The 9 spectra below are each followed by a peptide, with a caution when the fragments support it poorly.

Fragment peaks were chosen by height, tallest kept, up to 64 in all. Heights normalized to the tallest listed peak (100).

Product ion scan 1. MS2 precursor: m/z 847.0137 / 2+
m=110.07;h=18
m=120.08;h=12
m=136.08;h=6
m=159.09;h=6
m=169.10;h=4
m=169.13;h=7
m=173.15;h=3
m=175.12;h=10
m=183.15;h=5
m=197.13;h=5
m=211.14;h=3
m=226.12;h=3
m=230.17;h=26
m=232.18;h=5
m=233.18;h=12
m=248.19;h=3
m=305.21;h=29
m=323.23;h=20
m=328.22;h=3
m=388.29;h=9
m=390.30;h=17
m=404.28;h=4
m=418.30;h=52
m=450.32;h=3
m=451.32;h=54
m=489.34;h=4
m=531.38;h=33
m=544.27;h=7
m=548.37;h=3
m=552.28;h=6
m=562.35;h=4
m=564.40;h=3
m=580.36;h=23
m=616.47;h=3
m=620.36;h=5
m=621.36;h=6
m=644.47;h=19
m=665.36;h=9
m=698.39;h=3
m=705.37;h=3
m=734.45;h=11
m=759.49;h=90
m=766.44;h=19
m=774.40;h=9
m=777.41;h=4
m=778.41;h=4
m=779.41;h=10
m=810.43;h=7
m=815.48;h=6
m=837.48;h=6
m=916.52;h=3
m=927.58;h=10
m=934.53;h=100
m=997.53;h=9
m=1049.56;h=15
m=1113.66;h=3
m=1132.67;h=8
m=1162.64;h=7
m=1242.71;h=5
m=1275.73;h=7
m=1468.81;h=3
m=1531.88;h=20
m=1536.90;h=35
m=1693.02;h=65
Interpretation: [TMTpro]-LLLDPAWEK[TMTpro] (confidence 0.99)
Formula: C68[13C]14H131N13[15N]4O20
Precursor mass error: +1.2 ppm
Bonds covered: 8 of 8
Fragment matches:
mz,ion
159.09,Imm-W
169.10,int(PA)
305.21,whole tag
390.30,a1
418.30,b1
451.32,y1
531.38,b2
562.35,y2-H2O
580.36,y2
616.47,a3
644.47,b3
759.49,b4
766.44,y3
837.48,y4
916.52,y5-H2O
927.58,b6
934.53,y5
1049.56,y6
1113.66,b7
1162.64,y7
1242.71,b8
1275.73,y8
1693.02,parent

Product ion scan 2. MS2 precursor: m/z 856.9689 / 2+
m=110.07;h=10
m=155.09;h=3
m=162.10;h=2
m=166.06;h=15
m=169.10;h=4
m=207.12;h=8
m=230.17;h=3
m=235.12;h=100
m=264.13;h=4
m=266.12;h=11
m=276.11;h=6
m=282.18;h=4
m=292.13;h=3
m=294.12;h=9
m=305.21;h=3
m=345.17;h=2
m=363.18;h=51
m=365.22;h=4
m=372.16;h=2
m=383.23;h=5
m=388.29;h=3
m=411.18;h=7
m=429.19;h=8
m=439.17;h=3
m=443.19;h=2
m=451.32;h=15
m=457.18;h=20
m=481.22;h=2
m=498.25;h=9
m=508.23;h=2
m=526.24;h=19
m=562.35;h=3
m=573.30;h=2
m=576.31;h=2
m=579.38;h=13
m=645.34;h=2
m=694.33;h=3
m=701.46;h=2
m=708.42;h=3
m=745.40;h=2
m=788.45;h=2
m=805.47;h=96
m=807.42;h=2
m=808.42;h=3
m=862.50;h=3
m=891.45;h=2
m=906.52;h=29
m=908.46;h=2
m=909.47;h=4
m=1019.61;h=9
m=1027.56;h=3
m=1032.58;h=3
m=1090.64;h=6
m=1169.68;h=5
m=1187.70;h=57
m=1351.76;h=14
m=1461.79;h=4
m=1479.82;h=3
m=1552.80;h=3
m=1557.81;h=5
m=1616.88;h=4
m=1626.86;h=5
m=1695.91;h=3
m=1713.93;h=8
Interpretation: PHQYPALTPEQK[TMTpro] (confidence 0.99)
Formula: C72[13C]7H122N18[15N]2O22
Precursor mass error: +0.8 ppm
Bonds covered: 10 of 11
Organism: Python bivittatus
Fragment matches:
mz,ion
110.07,Imm-H
169.10,int(PA)
207.12,a2
235.12,b2
264.13,int(QY-CO)
266.12,int(HQ)
282.18,int(PAL)
292.13,int(QY)
305.21,whole tag
345.17,b3-H2O
363.18,b3
383.23,int(PALT)
429.19,int(HQY)
451.32,y1
498.25,a4
508.23,b4-H2O
526.24,b4
562.35,y2-NH3
579.38,y2
694.33,b6
708.42,y3
788.45,y4-NH3
805.47,y4
807.42,b7
906.52,y5
908.46,b8
1019.61,y6
1090.64,y7
1169.68,y8-H2O
1187.70,y8
1461.79,y10-NH3

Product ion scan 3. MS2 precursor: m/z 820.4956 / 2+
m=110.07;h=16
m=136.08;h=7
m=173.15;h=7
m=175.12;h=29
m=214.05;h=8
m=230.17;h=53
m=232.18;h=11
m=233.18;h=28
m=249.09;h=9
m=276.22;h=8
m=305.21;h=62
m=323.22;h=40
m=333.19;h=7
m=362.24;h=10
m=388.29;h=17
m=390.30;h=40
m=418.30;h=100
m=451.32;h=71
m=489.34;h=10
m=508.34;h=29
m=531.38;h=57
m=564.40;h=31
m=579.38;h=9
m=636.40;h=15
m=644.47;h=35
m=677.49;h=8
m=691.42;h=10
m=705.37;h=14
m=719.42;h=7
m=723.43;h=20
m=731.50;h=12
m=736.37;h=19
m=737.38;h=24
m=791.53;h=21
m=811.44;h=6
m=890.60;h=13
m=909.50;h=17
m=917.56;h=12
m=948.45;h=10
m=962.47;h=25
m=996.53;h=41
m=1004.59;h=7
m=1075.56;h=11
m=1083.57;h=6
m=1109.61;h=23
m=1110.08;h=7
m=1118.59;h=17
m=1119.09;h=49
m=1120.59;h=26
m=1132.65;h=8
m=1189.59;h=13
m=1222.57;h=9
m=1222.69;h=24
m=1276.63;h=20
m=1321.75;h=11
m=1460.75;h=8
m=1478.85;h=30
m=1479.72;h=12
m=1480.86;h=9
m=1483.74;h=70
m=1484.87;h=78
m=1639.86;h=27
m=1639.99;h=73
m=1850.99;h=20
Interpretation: [TMTpro]-ILISGESGAGK[TMTpro] (confidence 0.95)
Formula: C60[13C]14H128N14[15N]4O22
Precursor mass error: -2.1 ppm
Bonds covered: 9 of 10
Fragment matches:
mz,ion
305.21,whole tag
390.30,a1
418.30,b1
451.32,y1
508.34,y2
531.38,b2
579.38,y3
636.40,y4
644.47,b3
723.43,y5
731.50,b4
909.50,y7
917.56,b6
996.53,y8
1004.59,b7
1109.61,y9
1132.65,b9
1222.69,y10
1639.99,parent

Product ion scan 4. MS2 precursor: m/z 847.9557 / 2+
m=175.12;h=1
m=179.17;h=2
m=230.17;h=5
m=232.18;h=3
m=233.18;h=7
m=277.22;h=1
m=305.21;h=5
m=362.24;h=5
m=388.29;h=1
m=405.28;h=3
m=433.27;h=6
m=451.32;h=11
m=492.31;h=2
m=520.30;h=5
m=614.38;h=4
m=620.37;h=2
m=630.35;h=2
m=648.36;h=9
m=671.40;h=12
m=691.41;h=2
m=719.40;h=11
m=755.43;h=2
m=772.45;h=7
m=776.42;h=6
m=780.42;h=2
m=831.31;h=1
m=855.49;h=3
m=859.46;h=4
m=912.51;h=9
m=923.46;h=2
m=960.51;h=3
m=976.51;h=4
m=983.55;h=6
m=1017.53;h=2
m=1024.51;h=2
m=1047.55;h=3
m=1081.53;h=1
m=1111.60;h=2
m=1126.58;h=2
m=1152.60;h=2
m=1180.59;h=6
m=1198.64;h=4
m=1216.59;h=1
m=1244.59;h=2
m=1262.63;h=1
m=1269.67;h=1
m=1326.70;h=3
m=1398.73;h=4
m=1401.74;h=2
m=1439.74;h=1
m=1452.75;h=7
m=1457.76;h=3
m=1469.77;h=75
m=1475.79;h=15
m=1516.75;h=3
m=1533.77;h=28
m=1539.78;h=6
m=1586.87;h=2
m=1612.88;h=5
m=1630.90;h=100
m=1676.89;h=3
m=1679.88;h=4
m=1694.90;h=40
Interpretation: [TMTpro]-GASQAGM[Oxidation]LAPGTRR at M+2 (confidence 0.65)
Fragment matches:
mz,ion
175.12,y1
305.21,whole tag
362.24,b1
405.28,a2
433.27,b2
492.31,a3
520.30,b3
620.37,a4
630.35,b4-H2O
648.36,b4
691.41,a5
719.40,b5
776.42,b6
859.46,b7-CH4SO
923.46,b7

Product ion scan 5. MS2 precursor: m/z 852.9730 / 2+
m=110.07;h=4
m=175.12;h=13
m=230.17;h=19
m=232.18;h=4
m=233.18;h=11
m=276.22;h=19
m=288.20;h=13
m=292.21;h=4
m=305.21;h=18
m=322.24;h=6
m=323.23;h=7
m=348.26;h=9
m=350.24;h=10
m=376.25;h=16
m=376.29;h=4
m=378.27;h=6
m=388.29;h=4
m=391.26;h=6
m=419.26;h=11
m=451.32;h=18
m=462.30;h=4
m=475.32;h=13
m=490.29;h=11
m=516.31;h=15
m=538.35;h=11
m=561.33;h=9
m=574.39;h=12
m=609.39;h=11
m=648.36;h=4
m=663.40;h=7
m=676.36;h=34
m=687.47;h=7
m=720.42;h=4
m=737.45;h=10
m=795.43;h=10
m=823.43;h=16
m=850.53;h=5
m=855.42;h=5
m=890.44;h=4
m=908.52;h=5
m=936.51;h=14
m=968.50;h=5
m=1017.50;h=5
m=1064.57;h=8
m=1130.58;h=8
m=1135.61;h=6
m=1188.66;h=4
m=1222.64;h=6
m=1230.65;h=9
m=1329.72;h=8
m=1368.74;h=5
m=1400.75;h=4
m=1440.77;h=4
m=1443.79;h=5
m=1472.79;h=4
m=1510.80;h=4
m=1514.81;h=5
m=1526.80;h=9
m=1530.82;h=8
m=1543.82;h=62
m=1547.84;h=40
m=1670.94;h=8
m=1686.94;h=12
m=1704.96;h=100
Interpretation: [TMTpro]-AVVLQGSNDVELR at M+1 (confidence 0.75); else [TMTpro]-AVVLQ[Deamidated]GSNDVELR (confidence 0.05); else [TMTpro]-AVVLQGSN[Deamidated]DVELR (confidence 0.05)
Organism: Python bivittatus
Fragment matches for the first candidate:
mz,ion
175.12,y1
288.20,y2
305.21,whole tag
348.26,a1
376.25,b1
475.32,b2
516.31,y4
574.39,b3
687.47,b4
1017.50,y9
1130.58,y10
1188.66,b9

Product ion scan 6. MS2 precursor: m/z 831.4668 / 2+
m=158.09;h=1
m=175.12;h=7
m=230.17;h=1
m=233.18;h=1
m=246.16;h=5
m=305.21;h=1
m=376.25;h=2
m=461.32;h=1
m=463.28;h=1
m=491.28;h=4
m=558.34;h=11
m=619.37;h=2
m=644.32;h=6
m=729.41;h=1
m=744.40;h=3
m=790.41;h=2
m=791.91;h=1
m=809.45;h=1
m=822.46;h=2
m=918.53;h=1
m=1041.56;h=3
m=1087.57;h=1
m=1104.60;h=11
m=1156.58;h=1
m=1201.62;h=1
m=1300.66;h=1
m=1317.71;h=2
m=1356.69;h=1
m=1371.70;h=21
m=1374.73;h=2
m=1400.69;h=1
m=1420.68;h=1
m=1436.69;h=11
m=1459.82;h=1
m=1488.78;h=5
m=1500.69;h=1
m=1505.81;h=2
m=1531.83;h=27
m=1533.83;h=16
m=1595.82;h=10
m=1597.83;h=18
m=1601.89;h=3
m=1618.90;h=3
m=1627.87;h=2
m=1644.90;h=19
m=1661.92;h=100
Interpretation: [TMTpro]-RQTVEADVNGLR (confidence 0.90)
Formula: C63[13C]7H121N21[15N]2O23
Precursor mass error: +0.6 ppm
Bonds covered: 6 of 11
Organism: Homo sapiens
Fragment matches:
mz,ion
158.09,y1-NH3
175.12,y1
305.21,whole tag
461.32,b1
558.34,y5
744.40,y7
822.46,parent-H2O^2+
918.53,b5
1087.57,b7-NH3
1104.60,b7
1201.62,y11
1317.71,b9
1374.73,b10
1661.92,parent

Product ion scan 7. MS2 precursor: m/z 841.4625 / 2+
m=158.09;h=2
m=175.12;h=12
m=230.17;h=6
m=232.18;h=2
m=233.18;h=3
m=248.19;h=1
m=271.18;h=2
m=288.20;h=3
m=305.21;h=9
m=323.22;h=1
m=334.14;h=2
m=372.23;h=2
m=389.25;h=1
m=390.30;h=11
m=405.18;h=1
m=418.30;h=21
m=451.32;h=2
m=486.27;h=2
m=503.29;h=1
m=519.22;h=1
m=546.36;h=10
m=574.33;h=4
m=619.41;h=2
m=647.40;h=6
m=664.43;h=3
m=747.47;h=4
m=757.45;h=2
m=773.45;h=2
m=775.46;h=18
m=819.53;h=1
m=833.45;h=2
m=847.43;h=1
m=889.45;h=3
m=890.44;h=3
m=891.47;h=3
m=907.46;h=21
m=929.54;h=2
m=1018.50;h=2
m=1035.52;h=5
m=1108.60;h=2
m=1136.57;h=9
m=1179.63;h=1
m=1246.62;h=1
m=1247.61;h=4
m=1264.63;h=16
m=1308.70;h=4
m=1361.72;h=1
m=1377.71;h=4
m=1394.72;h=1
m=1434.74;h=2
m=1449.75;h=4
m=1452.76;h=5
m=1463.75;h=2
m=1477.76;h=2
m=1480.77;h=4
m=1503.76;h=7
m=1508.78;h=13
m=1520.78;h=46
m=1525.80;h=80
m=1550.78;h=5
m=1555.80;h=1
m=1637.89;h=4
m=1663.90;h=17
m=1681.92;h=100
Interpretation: [TMTpro]-IQTQP[Oxidation]GYANTLR (confidence 0.55)
Fragment matches:
mz,ion
158.09,y1-NH3
175.12,y1
271.18,y2-NH3
288.20,y2
305.21,whole tag
334.14,int(P[Oxidation]GY)
372.23,y3-NH3
389.25,y3
390.30,a1
405.18,int(P[Oxidation]GYA)
418.30,b1
486.27,y4-NH3
503.29,y4
519.22,int(P[Oxidation]GYAN)
546.36,b2
574.33,y5
619.41,a3
647.40,b3
747.47,a4
757.45,b4-H2O
775.46,b4
889.45,y8-H2O
890.44,y8-NH3
907.46,y8
1018.50,y9-NH3
1035.52,y9
1108.60,b7
1136.57,y10
1179.63,b8
1246.62,y11-H2O
1247.61,y11-NH3
1264.63,y11
1394.72,b10
1681.92,parent

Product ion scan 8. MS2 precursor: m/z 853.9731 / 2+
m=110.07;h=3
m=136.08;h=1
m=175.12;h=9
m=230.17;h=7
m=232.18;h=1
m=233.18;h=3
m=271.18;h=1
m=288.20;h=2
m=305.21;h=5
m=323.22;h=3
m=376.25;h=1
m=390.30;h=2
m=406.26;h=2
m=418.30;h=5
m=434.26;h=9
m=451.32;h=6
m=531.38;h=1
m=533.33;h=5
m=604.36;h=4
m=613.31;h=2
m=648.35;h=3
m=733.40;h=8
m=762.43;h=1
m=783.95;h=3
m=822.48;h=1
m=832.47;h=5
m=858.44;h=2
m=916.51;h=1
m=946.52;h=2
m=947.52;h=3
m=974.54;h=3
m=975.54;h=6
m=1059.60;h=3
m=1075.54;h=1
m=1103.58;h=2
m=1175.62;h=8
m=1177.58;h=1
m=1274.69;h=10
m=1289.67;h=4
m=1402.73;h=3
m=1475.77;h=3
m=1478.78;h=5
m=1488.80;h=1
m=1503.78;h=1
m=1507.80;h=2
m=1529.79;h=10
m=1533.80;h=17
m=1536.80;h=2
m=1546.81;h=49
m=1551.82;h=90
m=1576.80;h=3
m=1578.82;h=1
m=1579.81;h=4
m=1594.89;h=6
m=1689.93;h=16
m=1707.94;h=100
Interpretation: [TMTpro]-EVAEVNLW[Oxidation]GTIR (confidence 0.40)
Fragment matches:
mz,ion
175.12,y1
271.18,y2-NH3
288.20,y2
305.21,whole tag
406.26,a1
434.26,b1
533.33,b2
604.36,b3
648.35,y5
733.40,b4
832.47,b5
858.44,y7-NH3
946.52,b6
974.54,y8
1059.60,b7
1103.58,y9

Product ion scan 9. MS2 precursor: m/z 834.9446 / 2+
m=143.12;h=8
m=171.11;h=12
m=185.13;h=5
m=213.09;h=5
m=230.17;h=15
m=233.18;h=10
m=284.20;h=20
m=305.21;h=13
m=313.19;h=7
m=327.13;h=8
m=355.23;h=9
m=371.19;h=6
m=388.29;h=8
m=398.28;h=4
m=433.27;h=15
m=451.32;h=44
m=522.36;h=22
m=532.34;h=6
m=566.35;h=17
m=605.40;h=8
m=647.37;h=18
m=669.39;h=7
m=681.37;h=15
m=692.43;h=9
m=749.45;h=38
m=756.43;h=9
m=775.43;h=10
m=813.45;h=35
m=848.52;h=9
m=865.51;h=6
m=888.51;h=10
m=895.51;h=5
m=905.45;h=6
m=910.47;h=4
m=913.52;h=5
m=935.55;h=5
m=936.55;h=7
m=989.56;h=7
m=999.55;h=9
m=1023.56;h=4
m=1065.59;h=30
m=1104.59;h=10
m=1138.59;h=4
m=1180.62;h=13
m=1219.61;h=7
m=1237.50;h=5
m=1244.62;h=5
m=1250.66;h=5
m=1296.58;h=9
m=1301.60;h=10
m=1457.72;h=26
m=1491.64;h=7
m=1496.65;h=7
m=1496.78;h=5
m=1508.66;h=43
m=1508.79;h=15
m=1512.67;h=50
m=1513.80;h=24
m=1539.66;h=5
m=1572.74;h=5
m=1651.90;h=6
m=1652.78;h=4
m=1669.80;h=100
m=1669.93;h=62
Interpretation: GILAADESVGSM[Oxidation]AK[TMTpro] (confidence 0.99)
Formula: C64[13C]7H122N16[15N]2O25S
Precursor mass error: +1.3 ppm
Bonds covered: 9 of 13
Organism: Python bivittatus
Fragment matches:
mz,ion
143.12,a2
171.11,b2
284.20,b3
305.21,whole tag
355.23,b4
451.32,y1
522.36,y2
605.40,y3-CH4SO
669.39,y3
692.43,y4-CH4SO
749.45,y5-CH4SO
756.43,y4
813.45,y5
848.52,y6-CH4SO
935.55,y7-CH4SO
999.55,y7
1250.66,y10-CH4SO

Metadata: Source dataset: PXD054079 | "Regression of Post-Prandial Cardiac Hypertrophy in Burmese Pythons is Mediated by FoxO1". Biological source: Python bivittatus. Protein digestion was performed with trypsin. The experiment used Q Exactive HF-X as its mass spectrometer. Fragment peaks have been charge-reduced to 1+ wherever their charge could be determined.